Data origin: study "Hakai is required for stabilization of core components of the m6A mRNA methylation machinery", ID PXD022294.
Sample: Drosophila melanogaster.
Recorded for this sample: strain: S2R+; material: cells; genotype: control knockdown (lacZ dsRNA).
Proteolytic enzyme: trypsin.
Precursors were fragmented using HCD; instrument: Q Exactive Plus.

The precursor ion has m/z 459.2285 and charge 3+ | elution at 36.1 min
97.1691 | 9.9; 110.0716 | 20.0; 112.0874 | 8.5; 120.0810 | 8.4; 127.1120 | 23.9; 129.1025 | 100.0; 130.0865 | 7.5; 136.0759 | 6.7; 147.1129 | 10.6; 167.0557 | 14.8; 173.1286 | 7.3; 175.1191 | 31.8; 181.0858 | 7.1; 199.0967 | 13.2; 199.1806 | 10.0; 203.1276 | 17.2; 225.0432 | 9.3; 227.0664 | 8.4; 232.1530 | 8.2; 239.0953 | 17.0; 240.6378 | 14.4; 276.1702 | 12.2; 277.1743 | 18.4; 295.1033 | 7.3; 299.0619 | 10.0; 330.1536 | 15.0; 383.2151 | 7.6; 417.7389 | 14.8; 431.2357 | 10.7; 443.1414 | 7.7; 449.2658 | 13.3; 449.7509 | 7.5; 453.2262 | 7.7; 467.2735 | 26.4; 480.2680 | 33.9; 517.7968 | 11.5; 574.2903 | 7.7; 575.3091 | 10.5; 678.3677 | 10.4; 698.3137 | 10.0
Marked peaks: 110.0716 is immonium H; 112.0874 is immonium R-NH3; 175.1191 is y(1); 227.0664 is b(2); 240.6378 is y(4)²⁺; 383.2151 is y(3); 417.7389 is y(7)²⁺; 443.1414 is b(4); 453.2262 is precursor-H2O³⁺; 467.2735 is y(8)²⁺; 480.2680 is y(4); 517.7968 is y(9)²⁺; 575.3091 is y(10)²⁺; 678.3677 is y(6); 698.3137 is b(6)
Interpretation: [-17.0265]-QDDTVRPTPAHR
Conf.: high
Modified residues: cyclisation to pyroglutamate on the N-terminus | Elemental formula: C57H90N20O20 | Theoretical neutral mass: 1374.6640 Da | From protein: RNA helicase (Prp16, Q9VY54) | Location: 277-288 | Organism: Drosophila melanogaster | Neutral mass: 1374.664 Da